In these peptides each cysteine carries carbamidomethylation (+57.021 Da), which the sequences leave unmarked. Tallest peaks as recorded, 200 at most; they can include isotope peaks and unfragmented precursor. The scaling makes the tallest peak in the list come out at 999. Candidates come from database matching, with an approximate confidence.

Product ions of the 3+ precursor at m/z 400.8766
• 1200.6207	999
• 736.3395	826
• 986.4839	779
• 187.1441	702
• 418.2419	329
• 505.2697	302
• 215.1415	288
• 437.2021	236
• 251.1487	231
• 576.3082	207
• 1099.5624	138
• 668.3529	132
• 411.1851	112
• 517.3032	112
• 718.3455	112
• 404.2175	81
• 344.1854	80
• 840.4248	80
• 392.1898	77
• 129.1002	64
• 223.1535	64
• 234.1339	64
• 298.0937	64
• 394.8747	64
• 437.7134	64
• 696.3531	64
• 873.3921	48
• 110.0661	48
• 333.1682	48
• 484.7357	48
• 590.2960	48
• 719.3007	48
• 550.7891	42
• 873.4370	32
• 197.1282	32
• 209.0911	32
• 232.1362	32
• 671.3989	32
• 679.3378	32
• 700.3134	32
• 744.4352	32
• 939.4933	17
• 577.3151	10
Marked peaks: 418.2419 (y4), 505.2697 (y5 +S), 576.3082 (y6 +A), 736.3395 (y7 +C), 873.3921 (y8 +H), 437.2021 (y8^2), 986.4839 (y9 +L), 1099.5624 (y10 +L), 215.1415 (b2 +TL), 696.3531 (b6), 392.1898 (b7^2 +S), 344.1854 (y3-NH3), 719.3007 (y7-NH3), 484.7357 (y9-H2O^2), 197.1282 (b2-H2O), 187.1441 (a2), 668.3529 (a6), 394.8747 (precursor-H2O^3), 223.1535 (int. LH-CO), 251.1487 (int. LH), 298.0937 (int. HC), 577.3151 (y6 iso1)
Leading candidate: TLLHCASGVSR
Posterior probability: 99%
Not ruled out: none close
Formula: C49H85N17O16S
Explained intensity: 69%
Bonds covered: 7 of 10
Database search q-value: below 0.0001
Observed mass: 1199.608 Da

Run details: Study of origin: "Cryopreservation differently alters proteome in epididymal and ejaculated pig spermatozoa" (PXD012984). Sample source (organism): Sus scrofa domesticus. Experimental condition: material: spermatozoa. Proteins were proteolysed with trypsin. Acquisition was done on TripleTOF 5600.